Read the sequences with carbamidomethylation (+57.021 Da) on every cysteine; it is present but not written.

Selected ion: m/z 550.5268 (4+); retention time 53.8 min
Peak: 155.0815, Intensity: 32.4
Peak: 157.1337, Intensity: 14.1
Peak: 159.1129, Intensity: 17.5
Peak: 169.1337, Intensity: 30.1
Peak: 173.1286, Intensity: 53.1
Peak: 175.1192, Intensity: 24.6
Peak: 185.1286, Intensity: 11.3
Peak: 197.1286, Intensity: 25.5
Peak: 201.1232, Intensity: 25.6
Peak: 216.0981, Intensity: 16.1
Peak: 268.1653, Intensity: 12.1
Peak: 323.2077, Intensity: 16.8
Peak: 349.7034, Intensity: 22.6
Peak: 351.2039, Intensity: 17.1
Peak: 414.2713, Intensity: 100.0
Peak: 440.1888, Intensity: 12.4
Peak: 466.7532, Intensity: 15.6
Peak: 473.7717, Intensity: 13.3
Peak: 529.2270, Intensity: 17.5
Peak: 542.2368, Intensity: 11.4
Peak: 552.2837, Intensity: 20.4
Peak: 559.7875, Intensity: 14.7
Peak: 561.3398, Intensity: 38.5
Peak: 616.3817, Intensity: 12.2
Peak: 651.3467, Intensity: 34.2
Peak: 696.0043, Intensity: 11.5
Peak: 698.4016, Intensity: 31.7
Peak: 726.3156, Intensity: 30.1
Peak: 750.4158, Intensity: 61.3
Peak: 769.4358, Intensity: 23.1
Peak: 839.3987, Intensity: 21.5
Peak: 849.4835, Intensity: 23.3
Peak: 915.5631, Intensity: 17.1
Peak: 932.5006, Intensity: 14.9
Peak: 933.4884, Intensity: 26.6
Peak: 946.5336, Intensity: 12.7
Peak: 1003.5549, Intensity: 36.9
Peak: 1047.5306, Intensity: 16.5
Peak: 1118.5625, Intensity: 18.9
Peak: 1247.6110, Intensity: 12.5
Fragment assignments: 159.1129 y3++ +GLK; 414.2713 y4+ +P; 561.3398 y5+ +F; 698.4016 y6+ +H; 349.7034 y6++; 769.4358 y7+ +A; 932.5006 y8+ +Y; 466.7532 y8++; 1047.5306 y9+ +N(deam); 1118.5625 y10+ +A; 559.7875 y10++; 1247.6110 y11+ +E; 696.0043 y19+++; 201.1232 b2+ +LS; 839.3987 b8+; 173.1286 a2+; 155.0815 PG internal; 157.1337 AL-CO internal; 185.1286 AL internal; 216.0981 SQ internal; 268.1653 PGL internal; 440.1888 SSQH internal
Proposed sequence: LSSQHSQALEAN(deam)YAHFPGLK 0.99
Chemical formula: C98H147N27O31; Calculated monoisotopic mass: 2198.0756 Da; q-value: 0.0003; Neutral mass: 2198.078 Da

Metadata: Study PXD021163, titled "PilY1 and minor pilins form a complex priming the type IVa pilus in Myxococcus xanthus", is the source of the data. This sample is of Myxococcus xanthus DK 1622 origin. Experimental condition: strain: DK1622 derivative. The protein sample was treated with trypsin for digestion. Analysis was carried out on Q Exactive.